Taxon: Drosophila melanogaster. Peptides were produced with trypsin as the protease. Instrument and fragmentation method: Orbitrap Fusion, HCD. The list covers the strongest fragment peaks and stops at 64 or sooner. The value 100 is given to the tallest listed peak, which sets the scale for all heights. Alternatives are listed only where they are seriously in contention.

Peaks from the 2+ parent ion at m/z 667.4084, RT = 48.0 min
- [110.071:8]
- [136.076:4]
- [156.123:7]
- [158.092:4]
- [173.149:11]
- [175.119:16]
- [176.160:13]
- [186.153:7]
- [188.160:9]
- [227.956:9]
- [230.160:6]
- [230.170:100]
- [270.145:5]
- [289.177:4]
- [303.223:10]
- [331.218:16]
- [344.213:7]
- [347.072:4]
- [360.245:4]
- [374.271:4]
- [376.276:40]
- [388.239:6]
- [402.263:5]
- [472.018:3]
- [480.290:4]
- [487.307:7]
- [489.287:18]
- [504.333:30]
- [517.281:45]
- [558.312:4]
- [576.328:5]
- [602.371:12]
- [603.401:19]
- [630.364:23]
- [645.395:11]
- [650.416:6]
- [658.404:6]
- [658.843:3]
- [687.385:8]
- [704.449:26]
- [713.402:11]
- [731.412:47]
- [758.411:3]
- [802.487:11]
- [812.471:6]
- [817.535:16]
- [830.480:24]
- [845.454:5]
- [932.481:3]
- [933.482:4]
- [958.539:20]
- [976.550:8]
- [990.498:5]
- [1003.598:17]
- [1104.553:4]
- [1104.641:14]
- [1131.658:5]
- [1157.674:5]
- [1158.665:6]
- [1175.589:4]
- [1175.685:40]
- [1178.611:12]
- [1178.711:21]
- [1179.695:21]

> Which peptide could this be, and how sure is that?
(tmt)-TGEITVQK(tmt) [confident]

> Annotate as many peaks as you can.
{"tag ion": 230.170, "a(1)": 303.223, "b(1)": 331.218, "y(4)-NH3 2+": 344.213, "a(2)": 360.245, "y(1)": 376.276, "b(2)": 388.239, "y(2)-NH3": 487.307, "a(3)": 489.287, "y(2)": 504.333, "b(3)": 517.281, "a(4)": 602.371, "y(3)": 603.401, "b(4)": 630.364, "precursor-H2O 2+": 658.404, "y(4)": 704.449, "b(5)-H2O": 713.402, "b(5)": 731.412, "a(6)": 802.487, "b(6)-H2O": 812.471, "y(5)": 817.535, "b(6)": 830.480, "b(7)": 958.539, "y(7)": 1003.598}

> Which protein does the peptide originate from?
CG8326-PA (CG8326, B4F5J5), residues 138 to 145 (other genes whose proteins hold it: 1).

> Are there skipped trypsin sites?
Zero missed sites.